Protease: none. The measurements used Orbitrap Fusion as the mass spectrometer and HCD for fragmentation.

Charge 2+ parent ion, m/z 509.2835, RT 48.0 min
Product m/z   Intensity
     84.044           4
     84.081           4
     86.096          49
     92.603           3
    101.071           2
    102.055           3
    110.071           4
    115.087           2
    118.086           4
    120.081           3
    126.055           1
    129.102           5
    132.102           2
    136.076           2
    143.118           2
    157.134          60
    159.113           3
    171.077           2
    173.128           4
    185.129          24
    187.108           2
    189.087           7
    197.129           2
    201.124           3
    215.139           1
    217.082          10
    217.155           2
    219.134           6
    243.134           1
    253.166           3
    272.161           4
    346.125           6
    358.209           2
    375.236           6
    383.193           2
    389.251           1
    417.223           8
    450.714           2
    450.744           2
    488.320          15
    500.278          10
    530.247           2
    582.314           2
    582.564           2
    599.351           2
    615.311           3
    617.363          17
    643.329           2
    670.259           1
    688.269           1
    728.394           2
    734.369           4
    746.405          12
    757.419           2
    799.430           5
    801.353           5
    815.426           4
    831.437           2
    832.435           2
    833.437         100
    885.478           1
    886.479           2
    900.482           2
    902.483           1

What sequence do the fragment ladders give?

The precursor ion (m/z 509.2835, charge 2+) has a neutral mass of 1016.552 Da.

From a start of water plus a proton (19.018), the y ions read from the C-terminal end:
y1 118.086: +99.068 = V
y2 219.134: +101.048 = T
y3 375.236: +156.102 = R
y4 488.320: +113.084 = L/I
y5 617.363: +129.043 = E
y6 746.405: +129.042 = E
y7 833.437: +87.032 = S
From the final y ion to the whole peptide (MH+): 184.12 = perhaps A + L/I (order unknown)

With a proton (1.007) as the starting point, the b ladder from the N-terminus reads:
b2 185.129: +184.122 = perhaps A + L/I (order unknown)
b3 272.161: +87.032 = S
b5 530.247: +258.086 = a mass that would fit E + E
b6 643.329: +113.082 = L/I
b7 799.430: +156.101 = R
b8 900.482: +101.052 = T
How far from the last b ion to MH+ minus water? 99.07 = V

What the steps support is <184.122>SEELRTV; they leave the rest open. I and L are not distinguished.

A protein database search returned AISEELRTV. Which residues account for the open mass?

184.122: AI, 184.121 by calculation
Whole peptide: calculated 1016.550 Da, measured 1016.552.

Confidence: very high
Marked peaks:
  84.044 immonium E-H2O
  86.096 immonium L/I
  102.055 immonium E
  118.086 y1+
  157.134 a2+
  185.129 b2+
  189.087 int SE-CO
  201.124 y2-H2O+
  215.139 int EL-CO
  217.082 int SE
  219.134 y2+
  243.134 int EL
  272.161 b3+
  346.125 int SEE
  358.209 y3-NH3+
  375.236 y3+
  383.193 b4-H2O+
  417.223 y7++
  450.744 b8++
  488.320 y4+
  500.278 p-H2O++
  530.247 b5+
  599.351 y5-H2O+
  617.363 y5+
  643.329 b6+
  728.394 y6-H2O+
  746.405 y6+
  799.430 b7+
  815.426 y7-H2O+
  833.437 y7+
  900.482 b8+